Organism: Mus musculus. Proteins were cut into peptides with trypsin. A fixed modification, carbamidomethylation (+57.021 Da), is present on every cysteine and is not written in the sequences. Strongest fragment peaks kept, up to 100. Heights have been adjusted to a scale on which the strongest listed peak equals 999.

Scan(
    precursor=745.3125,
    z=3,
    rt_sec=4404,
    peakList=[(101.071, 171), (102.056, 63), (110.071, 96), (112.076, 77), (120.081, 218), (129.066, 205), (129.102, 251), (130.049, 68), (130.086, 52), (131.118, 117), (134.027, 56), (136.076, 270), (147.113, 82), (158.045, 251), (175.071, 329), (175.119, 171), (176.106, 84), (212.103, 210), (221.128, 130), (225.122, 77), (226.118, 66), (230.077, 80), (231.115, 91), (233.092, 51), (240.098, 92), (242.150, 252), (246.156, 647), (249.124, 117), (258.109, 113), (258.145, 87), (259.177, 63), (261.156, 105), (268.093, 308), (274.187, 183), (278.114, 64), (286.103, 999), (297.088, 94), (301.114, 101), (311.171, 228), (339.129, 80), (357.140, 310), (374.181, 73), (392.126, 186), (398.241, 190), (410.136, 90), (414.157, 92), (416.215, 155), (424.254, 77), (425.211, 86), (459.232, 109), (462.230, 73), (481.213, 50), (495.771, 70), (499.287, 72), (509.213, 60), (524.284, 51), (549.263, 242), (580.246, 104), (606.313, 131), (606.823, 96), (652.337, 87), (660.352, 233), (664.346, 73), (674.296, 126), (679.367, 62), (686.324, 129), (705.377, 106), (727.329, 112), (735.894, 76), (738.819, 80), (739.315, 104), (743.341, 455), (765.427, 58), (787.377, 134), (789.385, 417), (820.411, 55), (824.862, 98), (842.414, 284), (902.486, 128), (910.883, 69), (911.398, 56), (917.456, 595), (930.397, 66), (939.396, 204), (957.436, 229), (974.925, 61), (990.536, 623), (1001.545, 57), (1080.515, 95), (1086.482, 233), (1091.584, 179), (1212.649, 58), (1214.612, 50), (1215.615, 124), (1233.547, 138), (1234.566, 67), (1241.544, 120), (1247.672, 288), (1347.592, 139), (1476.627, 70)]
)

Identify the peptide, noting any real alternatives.
(+27.99)-EQAGGDATENFEDVGHSTDAR
Est. probability: 90%

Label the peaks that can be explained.
mz,ion
101.071,immonium Q
102.056,immonium E
110.071,immonium H
120.081,immonium F
130.049,a1
158.045,b1
175.119,y1
230.077,internal GGD
246.156,y2
258.109,a2
268.093,b2-H2O
286.103,b2
301.114,internal AGGD
339.129,b3-H2O
357.140,b3
414.157,b4
462.230,y4
549.263,y5
674.296,y12 2+
686.324,y6
738.819,y13 2+
739.315,precursor-H2O 3+
743.341,y7
824.862,y15 2+
842.414,y8
910.883,y17 2+
930.397,y18-H2O 2+
939.396,y18 2+
957.436,y9
974.925,y19 2+
1086.482,y10
1233.547,y11
1347.592,y12
1476.627,y13

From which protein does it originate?
Cytochrome b5 (Cyb5a, P56395), residues 53 to 73.

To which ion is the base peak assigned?
Peak at m/z 286.103, assigned b2: the first 2 residues (EQ), charge 1+.

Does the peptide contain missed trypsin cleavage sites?
No missed cleavages.

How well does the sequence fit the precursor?
The theoretical m/z is 745.3125, which gives an error of 0.0 ppm.